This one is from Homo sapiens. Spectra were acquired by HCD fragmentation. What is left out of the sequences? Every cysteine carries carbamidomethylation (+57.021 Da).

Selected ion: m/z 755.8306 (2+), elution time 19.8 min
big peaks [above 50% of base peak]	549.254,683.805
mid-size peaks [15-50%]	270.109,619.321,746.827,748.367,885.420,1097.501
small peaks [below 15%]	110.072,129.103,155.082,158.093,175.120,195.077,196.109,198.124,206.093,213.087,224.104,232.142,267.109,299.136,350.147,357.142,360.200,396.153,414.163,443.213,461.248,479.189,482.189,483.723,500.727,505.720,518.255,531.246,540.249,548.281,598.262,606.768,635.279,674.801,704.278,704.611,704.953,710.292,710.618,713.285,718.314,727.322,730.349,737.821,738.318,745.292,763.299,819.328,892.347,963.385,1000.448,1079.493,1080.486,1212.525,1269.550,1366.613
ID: GSPGDPDHEASTQGR
Certainty: almost certain
Other candidates: none
Modified residues: none | Precursor mass error: +1.5 ppm | Backbone bonds with an ion: 14 of 14 | Protein: Opioid growth factor receptor (OGFR, Q9NZT2) | Residues: 314-328 | Organism: Homo sapiens | Order taken from the database: none
Assignments:
683.805 y13++
549.254 y10++
1097.501 y10
270.109 internal PGD
746.827 parent-H2O++
619.321 y6
885.420 y8
748.367 y7
443.213 y8++
540.249 y10-H2O++
548.281 y5
482.189 internal PGDPD
606.768 y11++
674.801 y13-H2O++
1269.550 y12
396.153 b5-H2O
1000.448 y9
461.248 y4
232.142 y2
727.322 y14++
350.147 internal PDH
479.189 internal PDHE
414.163 b5
635.279 y12++
500.727 y9++
360.200 y3
892.347 b9
110.072 imm. H
1212.525 y11
763.299 b8
224.104 b3-H2O
175.120 y1
1079.493 y10-H2O
1366.613 y13
745.292 b8-H2O
155.082 internal PG
963.385 b10
267.109 internal HE
357.142 internal SPGD
213.087 internal DP
718.314 y14-H2O++
299.136 b4
730.349 y7-H2O
158.093 y1-NH3